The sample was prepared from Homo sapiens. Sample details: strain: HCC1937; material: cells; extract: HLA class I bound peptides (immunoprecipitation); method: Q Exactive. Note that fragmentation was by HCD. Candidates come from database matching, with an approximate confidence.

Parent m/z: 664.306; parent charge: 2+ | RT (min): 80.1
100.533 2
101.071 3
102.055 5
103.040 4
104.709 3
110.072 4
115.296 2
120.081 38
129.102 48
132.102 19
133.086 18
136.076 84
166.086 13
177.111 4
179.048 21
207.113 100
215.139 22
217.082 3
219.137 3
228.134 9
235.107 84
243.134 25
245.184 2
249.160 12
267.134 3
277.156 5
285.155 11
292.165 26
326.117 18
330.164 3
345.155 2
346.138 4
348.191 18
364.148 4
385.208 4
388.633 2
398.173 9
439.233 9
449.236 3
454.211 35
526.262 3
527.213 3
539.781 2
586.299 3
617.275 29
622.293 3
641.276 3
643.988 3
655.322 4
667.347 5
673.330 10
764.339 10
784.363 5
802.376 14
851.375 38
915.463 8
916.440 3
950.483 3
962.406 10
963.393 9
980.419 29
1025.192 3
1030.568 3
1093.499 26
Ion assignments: 102.055 imm. E, 120.081 imm. F, 136.076 imm. Y, 179.048 y1, 207.113 a2, 215.139 LE-CO internal, 217.082 ES internal, 235.107 b2, 243.134 LE internal, 249.160 YL-CO internal, 277.156 YL internal, 292.165 YK internal, 326.117 y2, 330.164 LES internal, 346.138 ESF-H2O internal, 348.191 b3, 364.148 ESF internal, 398.173 SFY internal, 439.233 FYK internal, 454.211 y3, 526.262 SFYK internal, 527.213 ESFY internal, 586.299 FYKF internal, 617.275 y4, 764.339 y5, 851.375 y6, 962.406 y7-H2O, 963.393 y7-NH3, 980.419 y7, 1093.499 y8
Putative peptide: AYLESFYKFC(+57.02) - 0.99
Formula: C64H86N12O17S | Calculated mass: 1326.5955 Da | Bonds covered: 8 of 9 | From protein: V-type proton ATPase subunit d 1 (ATP6V0D1, P61421) | Location: 188-197 | Order not fixed by the main ion series: A1-Y2